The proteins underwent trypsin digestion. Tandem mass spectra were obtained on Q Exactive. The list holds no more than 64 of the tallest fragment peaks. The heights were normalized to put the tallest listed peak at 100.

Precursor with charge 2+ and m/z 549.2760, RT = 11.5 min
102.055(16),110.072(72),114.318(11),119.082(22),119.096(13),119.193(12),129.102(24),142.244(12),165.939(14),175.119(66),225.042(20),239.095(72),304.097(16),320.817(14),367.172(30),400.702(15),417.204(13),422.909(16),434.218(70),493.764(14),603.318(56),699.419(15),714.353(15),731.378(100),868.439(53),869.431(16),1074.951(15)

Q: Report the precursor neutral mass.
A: Mass (neutral) 1096.537 Da, computed as (m/z − 1.00728) × 2.

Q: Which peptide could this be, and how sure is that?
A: TQHQNTVNR
Posterior probability: 99%

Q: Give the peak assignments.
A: 731.378 = y6+, 110.072 = immonium H, 175.119 = y1+, 603.318 = y5+, 868.439 = y7+, 367.172 = b3+, 714.353 = y6-NH3+